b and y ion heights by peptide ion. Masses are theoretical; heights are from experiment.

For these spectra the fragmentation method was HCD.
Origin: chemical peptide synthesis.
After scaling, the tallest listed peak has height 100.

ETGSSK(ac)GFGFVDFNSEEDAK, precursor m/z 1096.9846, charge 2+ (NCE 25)
147.113	5	y1
218.150	17	y2
333.177	15	y3
462.219	15	y4
591.262	5	y5
632.289	13	b6
678.294	23	y6
689.310	11	b7
792.337	27	y7
836.378	19	b8
866.397	16	y15++
893.400	4	b9
909.913	15	y16++
939.405	29	y8
953.429	4	y17++
981.939	20	y18++
1032.463	5	y19++
1040.468	10	b10
1054.432	77	y9
1139.537	17	b11
1153.501	46	y10
1254.564	5	b12
1300.569	26	y11
1357.591	100	y12
1504.659	26	y13
1561.681	85	y14
1731.750	11	b16

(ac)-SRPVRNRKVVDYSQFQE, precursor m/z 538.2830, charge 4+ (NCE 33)
148.060	19	y1
286.151	3	b2
412.255	1	b10+++
450.597	46	b11+++
454.762	2	b7++
482.272	2	b4
504.951	13	b12+++
533.962	28	b13+++
576.648	100	b14+++
617.878	1	b10++
625.671	26	b15+++
668.357	7	b16+++
675.392	14	b11++
756.923	1	b12++
800.439	4	b13++
864.469	15	b14++

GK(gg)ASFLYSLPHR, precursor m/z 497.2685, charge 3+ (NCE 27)
175.119	10	y1
205.119	14	y3++
261.661	3	y4++
300.167	5	b2
303.156	2	b5++
305.177	4	y5++
312.178	5	y2
371.204	4	b3
386.709	10	y6++
409.231	100	y3
441.229	3	b7++
458.236	2	b4
484.745	3	b8++
516.785	2	y8++
522.315	17	y4
560.301	4	y9++
595.819	11	y10++
605.304	20	b5
609.347	59	y5
718.388	36	b6
772.410	40	y6
881.452	7	b7
885.494	8	y7
968.484	10	b8

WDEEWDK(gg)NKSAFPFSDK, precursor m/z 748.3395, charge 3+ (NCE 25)
147.113	12	y1
262.140	7	y2
302.114	35	b2
349.172	10	y3
370.684	3	y6++
431.156	16	b3
496.240	5	y4
513.766	5	y9++
560.199	11	b4
570.788	8	y10++
593.293	67	y5
673.294	7	b9++
691.857	35	y11++
740.361	31	y6
746.278	3	b5
749.370	35	y12++
811.398	20	y7
825.863	6	b12++
842.410	66	y13++
898.430	60	y8
906.931	47	y14++
971.453	100	y15++
991.439	3	b15++
1026.526	8	y9
1028.966	92	y16++
1048.953	8	b16++
1140.568	4	y10

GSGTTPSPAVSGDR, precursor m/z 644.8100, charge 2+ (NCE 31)
145.061	2	b2
175.119	3	y1
303.130	3	b4
347.167	1	y3
351.182	7	y7++
394.698	2	y8++
404.178	4	b5
434.199	6	y4
443.225	10	y9++
493.749	5	y10++
533.268	2	y5
604.305	1	y6
701.358	18	y7
788.390	7	y8
885.442	100	y9
942.453	1	b11
986.490	12	y10

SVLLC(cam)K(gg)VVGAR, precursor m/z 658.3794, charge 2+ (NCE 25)
175.119	15	y1
187.108	28	b2
246.156	7	y2
300.192	54	b3
303.178	52	y3
402.246	25	y4
413.276	14	b4
452.245	19	y7++
501.314	17	y5
508.787	48	y8++
565.329	100	y9++
571.324	3	b10++
573.307	5	b5
743.452	30	y6
903.483	75	y7
914.513	10	b7
1013.581	26	b8
1016.567	47	y8
1129.651	25	y9
1141.640	7	b10

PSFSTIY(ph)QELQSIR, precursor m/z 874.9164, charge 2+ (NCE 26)
175.119	20	y1
185.092	16	b2
288.203	9	y2
332.160	24	b3
375.235	36	y3
419.193	22	b4
503.294	28	y4
520.240	12	b5
616.378	20	y5
633.324	15	b6
665.824	8	y10++
709.340	3	y11++
745.420	22	y6
782.874	17	y12++
826.390	6	y13++
873.479	33	y7
876.354	11	b7
1004.412	4	b8
1116.509	100	y8
1133.455	11	b9
1229.593	43	y9
1246.539	8	b10
1330.640	40	y10
1374.598	10	b11
1417.672	39	y11
1564.741	7	y12
1574.714	1	b13
1651.773	4	y13

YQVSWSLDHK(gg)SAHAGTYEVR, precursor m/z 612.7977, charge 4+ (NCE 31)
175.119	11	y1
274.187	30	y2
292.129	79	b2
391.198	8	b3
403.230	3	y3
466.733	14	y8++
490.580	8	y12+++
528.922	4	y13+++
545.767	6	y10++
566.293	7	y4
566.617	3	y14+++
595.627	25	y15+++
657.654	38	y16+++
666.836	18	y11++
667.341	18	y5
686.664	85	y17+++
719.687	100	y18+++
724.362	31	y6
735.366	30	y12++
762.373	8	y19+++
792.879	31	y13++
795.400	31	y7
849.421	24	y14++
892.937	60	y15++
932.458	7	y8
985.977	12	y16++
1029.493	13	y17++
1090.528	4	y10

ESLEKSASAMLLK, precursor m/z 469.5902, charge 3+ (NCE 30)
147.113	74	y1
187.144	3	y3++
217.082	10	b2
252.664	8	y4++
260.197	69	y2
330.166	2	b3
331.699	3	y6++
373.281	66	y3
474.781	42	y9++
504.321	98	y4
539.302	21	y10++
575.359	71	y5
595.844	23	y11++
662.391	100	y6
733.428	23	y7
820.460	52	y8
948.555	8	y9

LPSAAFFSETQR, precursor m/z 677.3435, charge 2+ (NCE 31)
175.119	9	y1
211.144	19	b2
298.176	14	b3
303.178	2	y2
369.213	12	b4
404.225	13	y3
440.250	12	b5
457.722	2	y7++
533.268	10	y4
587.319	4	b6
620.300	47	y5
620.801	70	y11++
734.387	1	b7
767.368	82	y6
914.437	100	y7
985.474	72	y8
1056.511	45	y9
1143.543	98	y10
1240.596	16	y11

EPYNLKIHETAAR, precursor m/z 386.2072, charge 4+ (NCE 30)
175.119	51	y1
209.624	5	y4++
246.156	33	y2
317.193	49	y3
332.515	3	b8+++
342.675	76	y6++
346.873	8	y9+++
384.888	32	y10+++
399.217	41	y7++
409.212	3	b10+++
418.241	100	y4
439.242	41	y11+++
463.264	91	y8++
471.593	11	y12+++
519.806	67	y9++
547.283	85	y5
576.828	55	y10++
658.359	20	y11++
684.342	81	y6
797.426	45	y7
925.521	12	y8

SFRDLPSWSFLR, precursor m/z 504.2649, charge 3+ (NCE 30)
175.119	14	y1
235.108	8	b2
253.622	3	b4++
288.203	12	y2
310.164	3	b5++
358.690	12	b6++
391.209	2	b3
402.206	3	b7++
435.271	29	y3
446.737	6	y7++
506.236	24	b4
522.303	100	y4
619.320	53	b5
638.844	3	y10++
708.383	35	y5
795.415	26	y6
803.405	39	b7
892.468	6	y7
989.484	3	b8

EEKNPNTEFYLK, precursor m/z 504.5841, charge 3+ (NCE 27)
147.113	40	y1
259.092	3	b2
260.197	33	y2
285.668	9	y4++
387.187	2	b3
400.713	9	y6++
423.260	38	y3
501.230	10	b4
506.261	48	y8++
570.329	100	y4
598.283	2	b5
627.330	19	y10++
691.851	3	y11++
699.371	41	y5
712.326	2	b6
800.419	55	y6
914.462	7	y7
1011.515	5	y8